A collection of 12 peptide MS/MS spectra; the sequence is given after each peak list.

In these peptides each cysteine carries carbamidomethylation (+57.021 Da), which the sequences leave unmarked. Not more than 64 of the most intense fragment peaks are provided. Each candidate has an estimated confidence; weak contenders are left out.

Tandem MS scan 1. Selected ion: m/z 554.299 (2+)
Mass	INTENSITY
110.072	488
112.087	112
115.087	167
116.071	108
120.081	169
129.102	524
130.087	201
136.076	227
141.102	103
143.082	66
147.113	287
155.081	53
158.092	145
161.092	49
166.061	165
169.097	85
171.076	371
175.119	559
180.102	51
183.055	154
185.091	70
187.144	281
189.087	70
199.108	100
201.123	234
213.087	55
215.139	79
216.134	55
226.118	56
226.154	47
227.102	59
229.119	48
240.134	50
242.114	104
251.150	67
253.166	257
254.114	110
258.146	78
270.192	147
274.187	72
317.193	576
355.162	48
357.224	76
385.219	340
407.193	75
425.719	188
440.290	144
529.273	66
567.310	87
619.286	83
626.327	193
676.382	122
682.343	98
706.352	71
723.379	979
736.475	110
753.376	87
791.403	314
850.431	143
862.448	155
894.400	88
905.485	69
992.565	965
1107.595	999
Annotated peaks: 112.087 (immonium R-NH3); 158.092 (y1-NH3); 175.119 (y1); 201.123 (a2); 229.119 (b2); 317.193 (y3); 355.162 (internal PDAA); 357.224 (a3); 385.219 (b3); 407.193 (internal PPPD); 529.273 (y5); 626.327 (y6); 676.382 (b6); 706.352 (y7-NH3); 723.379 (y7); 791.403 (b7); 862.448 (b8); 992.565 (y9); 1107.595 (parent)
Ranked matches:
- DLRPPPDAAR, fairly confident
- KEFETRAAR, doubtful
Chemical formula: C47H78N16O15
Calculated monoisotopic mass: 1106.5833 Da
Precursor neutral mass: 1106.583 Da
Order taken from the database: none

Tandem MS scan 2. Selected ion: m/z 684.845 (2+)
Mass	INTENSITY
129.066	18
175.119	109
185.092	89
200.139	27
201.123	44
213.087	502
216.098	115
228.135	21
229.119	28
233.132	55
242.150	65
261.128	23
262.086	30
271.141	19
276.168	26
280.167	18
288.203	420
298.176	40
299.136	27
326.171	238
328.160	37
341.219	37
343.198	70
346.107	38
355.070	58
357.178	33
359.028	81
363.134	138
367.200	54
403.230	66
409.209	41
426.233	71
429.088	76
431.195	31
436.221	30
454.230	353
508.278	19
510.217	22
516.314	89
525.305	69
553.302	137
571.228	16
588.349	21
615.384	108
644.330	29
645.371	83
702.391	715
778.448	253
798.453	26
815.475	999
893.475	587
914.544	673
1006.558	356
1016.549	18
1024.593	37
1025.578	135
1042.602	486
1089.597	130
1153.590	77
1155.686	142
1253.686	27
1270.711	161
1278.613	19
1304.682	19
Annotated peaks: 175.119 (y1); 216.098 (b2); 288.203 (y2); 299.136 (b3-CH4SO); 346.107 (b3-NH3); 363.134 (b3); 403.230 (y3); 516.314 (y4); 615.384 (y5); 778.448 (y6); 893.475 (y7); 1006.558 (y8); 1089.597 (y9-CH4SO); 1153.590 (y9)
Ranked matches:
- TNM(ox)IDYVIDIR, confident
Chemical formula: C59H97N15O20S
Calculated monoisotopic mass: 1367.6755 Da
Precursor neutral mass: 1367.675 Da
Order taken from the database: T1-N2

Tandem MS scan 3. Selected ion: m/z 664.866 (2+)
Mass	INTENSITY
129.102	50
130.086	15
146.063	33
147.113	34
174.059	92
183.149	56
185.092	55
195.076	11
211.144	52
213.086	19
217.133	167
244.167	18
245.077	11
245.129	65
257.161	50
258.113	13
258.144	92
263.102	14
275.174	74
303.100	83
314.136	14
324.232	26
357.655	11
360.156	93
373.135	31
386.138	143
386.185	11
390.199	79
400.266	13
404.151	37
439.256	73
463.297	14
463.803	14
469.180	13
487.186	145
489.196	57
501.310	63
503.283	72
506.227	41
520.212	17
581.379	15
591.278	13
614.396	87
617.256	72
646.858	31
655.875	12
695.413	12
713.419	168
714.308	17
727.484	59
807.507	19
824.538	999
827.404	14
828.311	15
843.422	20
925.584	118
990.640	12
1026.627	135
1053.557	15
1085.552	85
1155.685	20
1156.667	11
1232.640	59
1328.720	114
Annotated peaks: 129.102 (y1-H2O); 130.086 (y1-NH3); 146.063 (a1); 147.113 (y1); 174.059 (b1); 183.149 (internal PL-CO); 211.144 (internal PL); 244.167 (y2); 303.100 (b2); 386.138 (b3-H2O); 400.266 (y3); 404.151 (b3); 463.297 (y8++); 463.803 (y8++ isotope); 487.186 (b4-H2O); 501.310 (y4); 581.379 (internal PLLTR); 614.396 (y5); 727.484 (y6); 807.507 (y7-NH3); 824.538 (y7); 925.584 (y8); 1026.627 (y9); 1085.552 (b9); 1155.685 (y10); 1328.720 (parent)
Ranked matches:
- (ac)-METTPLLTRPK, confident
Chemical formula: C58H101N15O18S
Calculated monoisotopic mass: 1327.7170 Da
Precursor neutral mass: 1327.717 Da
Order taken from the database: none

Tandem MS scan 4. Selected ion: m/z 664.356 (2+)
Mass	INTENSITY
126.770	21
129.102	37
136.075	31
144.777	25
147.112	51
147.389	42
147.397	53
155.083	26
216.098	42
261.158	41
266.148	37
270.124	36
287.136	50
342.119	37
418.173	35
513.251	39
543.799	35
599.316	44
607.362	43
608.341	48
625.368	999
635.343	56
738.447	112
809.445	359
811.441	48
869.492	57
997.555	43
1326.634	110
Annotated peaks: 129.102 (y1-H2O); 147.112 (y1); 155.083 (b2-H2O); 216.098 (internal TGG); 261.158 (y2); 266.148 (internal PPA); 287.136 (internal TGGA); 608.341 (y6-NH3); 625.368 (y6); 738.447 (y7); 869.492 (y8); 997.555 (y10)
Ranked matches:
- ATTGGAMLPPAVNK, fairly confident
Chemical formula: C57H98N16O18S
Calculated monoisotopic mass: 1326.6966 Da
Precursor neutral mass: 1326.697 Da
Order taken from the database: A1-G4, G5-A6, P9-V12

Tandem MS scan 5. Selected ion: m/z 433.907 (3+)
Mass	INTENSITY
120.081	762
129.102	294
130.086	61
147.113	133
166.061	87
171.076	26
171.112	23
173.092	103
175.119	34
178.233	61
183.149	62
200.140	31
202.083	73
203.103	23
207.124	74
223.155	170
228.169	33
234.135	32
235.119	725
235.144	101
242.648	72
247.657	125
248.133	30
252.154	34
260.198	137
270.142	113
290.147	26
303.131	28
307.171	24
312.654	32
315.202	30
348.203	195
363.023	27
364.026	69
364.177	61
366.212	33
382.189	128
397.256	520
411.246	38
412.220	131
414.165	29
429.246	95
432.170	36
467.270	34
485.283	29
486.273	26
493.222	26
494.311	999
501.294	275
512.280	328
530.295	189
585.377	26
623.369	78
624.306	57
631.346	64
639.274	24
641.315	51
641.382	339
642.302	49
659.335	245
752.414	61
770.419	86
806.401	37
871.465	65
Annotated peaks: 120.081 (immonium F); 129.102 (y1-H2O); 130.086 (y1-NH3); 147.113 (y1); 202.083 (internal SN); 207.124 (internal PH-CO); 228.169 (b2); 235.119 (internal PH); 247.657 (y4++); 260.198 (y2); 303.131 (internal SNT); 315.202 (b3); 348.203 (internal PHI); 382.189 (internal FPH); 397.256 (y3); 412.220 (b4-NH3); 429.246 (b4); 432.170 (internal SNTE); 494.311 (y4); 512.280 (b5-H2O); 530.295 (b5); 641.315 (b6-H2O); 641.382 (y5); 642.302 (b6-NH3); 659.335 (b6); 752.414 (y6-H2O); 770.419 (y6); 806.401 (b7); 871.465 (y7)
Ranked matches:
- KVSNTEFPHIK, confident
Chemical formula: C59H94N16O17
Calculated monoisotopic mass: 1298.6983 Da
Precursor neutral mass: 1298.699 Da
Order taken from the database: K1-V2

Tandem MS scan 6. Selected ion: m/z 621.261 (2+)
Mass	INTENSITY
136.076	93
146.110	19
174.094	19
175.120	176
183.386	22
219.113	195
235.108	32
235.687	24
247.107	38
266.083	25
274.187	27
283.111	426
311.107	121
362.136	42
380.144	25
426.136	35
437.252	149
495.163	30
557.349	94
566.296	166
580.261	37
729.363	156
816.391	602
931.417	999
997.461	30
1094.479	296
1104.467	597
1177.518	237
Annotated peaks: 136.076 (immonium Y); 175.120 (y1); 247.107 (b2-CH4SO); 274.187 (y2); 283.111 (a2); 311.107 (b2); 362.136 (b3-CH4SO); 380.144 (internal SYE); 426.136 (b3); 437.252 (y3); 566.296 (y4); 729.363 (y5); 816.391 (y6); 931.417 (y7); 1094.479 (y8)
Ranked matches:
- M(ox)YDSYEYVR, confident
Chemical formula: C55H76N12O19S
Calculated monoisotopic mass: 1240.5070 Da
Precursor neutral mass: 1240.507 Da
Order taken from the database: none

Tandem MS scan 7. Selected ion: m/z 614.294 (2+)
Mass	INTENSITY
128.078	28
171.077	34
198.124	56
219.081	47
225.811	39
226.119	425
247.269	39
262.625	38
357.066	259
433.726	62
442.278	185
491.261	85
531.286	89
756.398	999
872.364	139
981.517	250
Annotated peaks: 198.124 (internal PQ-CO); 219.081 (a2); 226.119 (internal PQ); 433.726 (y8-H2O++); 491.261 (y9++); 531.286 (y5); 756.398 (y7); 981.517 (y9)
Ranked matches:
- DMPQPQPASTR, fairly confident
Chemical formula: C50H82N16O18S
Calculated monoisotopic mass: 1226.5714 Da
Precursor neutral mass: 1226.573 Da
Order taken from the database: D1-M2, P3-Q4, P5-Q6, P7-R11

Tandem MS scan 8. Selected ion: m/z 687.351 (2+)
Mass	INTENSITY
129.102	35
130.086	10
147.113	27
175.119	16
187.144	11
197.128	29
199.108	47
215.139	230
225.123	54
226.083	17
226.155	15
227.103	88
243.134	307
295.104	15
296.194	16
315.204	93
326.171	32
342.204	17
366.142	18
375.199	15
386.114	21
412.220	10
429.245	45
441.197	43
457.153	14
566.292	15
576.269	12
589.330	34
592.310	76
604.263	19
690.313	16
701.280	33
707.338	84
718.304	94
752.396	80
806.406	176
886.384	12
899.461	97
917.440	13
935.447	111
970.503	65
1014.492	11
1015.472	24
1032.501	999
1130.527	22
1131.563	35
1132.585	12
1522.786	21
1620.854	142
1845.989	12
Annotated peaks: 129.102 (y1-H2O); 130.086 (y1-NH3); 147.113 (y1); 197.128 (internal VP); 199.108 (internal PE-CO); 215.139 (a2); 225.123 (b2-H2O); 227.103 (internal PE); 243.134 (b2); 315.204 (y3); 326.171 (internal VPE); 342.204 (b3); 412.220 (y4-NH3); 429.245 (y4); 441.197 (internal PEVD); 566.292 (y10++); 592.310 (y5); 604.263 (internal PEVDY); 690.313 (y6-NH3); 707.338 (y6); 718.304 (internal PEVDYN); 806.406 (y7); 917.440 (y8-H2O); 935.447 (y8); 1014.492 (y9-H2O); 1015.472 (y9-NH3); 1032.501 (y9); 1131.563 (y10)
Ranked matches:
- ELVPEVDYNPAK, confident
Chemical formula: C62H96N14O21
Calculated monoisotopic mass: 1372.6874 Da
Precursor neutral mass: 1372.687 Da
Order taken from the database: E1-L2, P10-A11

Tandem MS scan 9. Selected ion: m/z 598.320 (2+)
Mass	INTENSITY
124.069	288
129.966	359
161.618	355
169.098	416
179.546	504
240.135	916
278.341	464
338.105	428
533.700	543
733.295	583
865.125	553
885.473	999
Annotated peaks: 169.098 (b2); 240.135 (b3); 885.473 (y8)
Ranked matches:
- APAAPPKVDDSK, fairly confident
Chemical formula: C52H86N14O18
Calculated monoisotopic mass: 1194.6245 Da
Precursor neutral mass: 1194.625 Da
Order taken from the database: A1-P2, P5-K12

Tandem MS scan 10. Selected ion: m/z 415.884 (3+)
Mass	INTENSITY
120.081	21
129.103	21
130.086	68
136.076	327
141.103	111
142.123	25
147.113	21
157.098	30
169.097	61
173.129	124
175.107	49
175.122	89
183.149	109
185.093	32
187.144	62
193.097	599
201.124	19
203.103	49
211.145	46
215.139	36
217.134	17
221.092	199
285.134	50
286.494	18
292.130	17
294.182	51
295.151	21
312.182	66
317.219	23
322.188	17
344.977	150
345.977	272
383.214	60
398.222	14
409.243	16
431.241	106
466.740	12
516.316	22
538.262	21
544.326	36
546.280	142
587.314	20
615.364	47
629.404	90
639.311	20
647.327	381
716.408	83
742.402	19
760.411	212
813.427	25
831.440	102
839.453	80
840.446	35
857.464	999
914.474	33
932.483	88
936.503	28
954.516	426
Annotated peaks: 136.076 (immonium Y); 141.103 (internal AP-CO); 169.097 (internal AP); 183.149 (internal PL-CO); 187.144 (internal LT-CO); 193.097 (a2); 211.145 (internal PL); 215.139 (internal LT); 221.092 (b2); 292.130 (b3); 295.151 (y2-NH3); 312.182 (y2); 383.214 (y3); 409.243 (internal PPLT); 546.280 (y4); 647.327 (y5); 742.402 (y6-H2O); 760.411 (y6); 839.453 (y7-H2O); 840.446 (y7-NH3); 857.464 (y7); 936.503 (y8-H2O); 954.516 (y8)
Ranked matches:
- GYAPPLTYAHR, confident
Chemical formula: C58H84N16O15
Calculated monoisotopic mass: 1244.6302 Da
Precursor neutral mass: 1244.630 Da
Order taken from the database: G1-Y2, H10-R11

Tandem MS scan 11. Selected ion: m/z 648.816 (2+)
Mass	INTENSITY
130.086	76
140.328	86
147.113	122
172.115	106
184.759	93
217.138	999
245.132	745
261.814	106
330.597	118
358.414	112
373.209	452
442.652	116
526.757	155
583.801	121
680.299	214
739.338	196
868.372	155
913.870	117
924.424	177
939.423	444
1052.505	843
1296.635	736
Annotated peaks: 130.086 (y1-NH3); 147.113 (y1); 217.138 (a2); 245.132 (b2); 373.209 (y3); 526.757 (y9++); 739.338 (y6); 868.372 (y7); 924.424 (b8); 939.423 (y8); 1052.505 (y9); 1296.635 (parent)
Ranked matches:
- MLLAENHDPEK, confident
Chemical formula: C55H89N15O19S
Calculated monoisotopic mass: 1295.6180 Da
Precursor neutral mass: 1295.617 Da
Order taken from the database: M1-L2, N6-D8, P9-E10

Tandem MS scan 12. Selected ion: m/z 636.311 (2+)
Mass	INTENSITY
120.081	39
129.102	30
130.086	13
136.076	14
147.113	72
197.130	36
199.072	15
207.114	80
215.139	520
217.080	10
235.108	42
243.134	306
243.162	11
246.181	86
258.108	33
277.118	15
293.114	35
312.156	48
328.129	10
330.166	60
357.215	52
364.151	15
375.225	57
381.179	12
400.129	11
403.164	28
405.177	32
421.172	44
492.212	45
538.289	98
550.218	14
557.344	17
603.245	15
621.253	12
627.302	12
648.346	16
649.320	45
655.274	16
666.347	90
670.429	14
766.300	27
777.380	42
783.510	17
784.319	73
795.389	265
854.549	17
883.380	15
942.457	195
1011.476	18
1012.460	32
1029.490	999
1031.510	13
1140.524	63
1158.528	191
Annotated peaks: 120.081 (immonium F); 129.102 (y1-H2O); 130.086 (y1-NH3); 136.076 (immonium Y); 147.113 (y1); 199.072 (internal ES-H2O); 207.114 (internal SF-CO); 215.139 (a2); 217.080 (internal ES); 235.108 (internal SF); 243.134 (b2); 246.181 (y2); 258.108 (internal EQ); 277.118 (internal FE); 293.114 (internal YE); 312.156 (b3-H2O); 330.166 (b3); 357.215 (y3-H2O); 364.151 (internal ESF); 375.225 (y3); 403.164 (internal EQY-H2O); 405.177 (internal FEQ); 421.172 (internal EQY); 492.212 (internal SFEQ); 538.289 (y4); 550.218 (internal EQYE); 627.302 (parent-H2O++); 649.320 (y5-NH3); 666.347 (y5); 777.380 (y6-H2O); 795.389 (y6); 942.457 (y7); 1011.476 (y8-H2O); 1012.460 (y8-NH3); 1029.490 (y8); 1140.524 (y9-H2O); 1158.528 (y9)
Ranked matches:
- LESFEQYEVK, confident
Chemical formula: C58H86N12O20
Calculated monoisotopic mass: 1270.6081 Da
Precursor neutral mass: 1270.607 Da
Order taken from the database: none

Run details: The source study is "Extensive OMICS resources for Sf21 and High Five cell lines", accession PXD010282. Species in the dataset: Spodoptera frugiperda and Trichoplusia ni. Digest: trypsin. Fragment m/z values are singly charged equivalents where a charge could be assigned, and as recorded otherwise.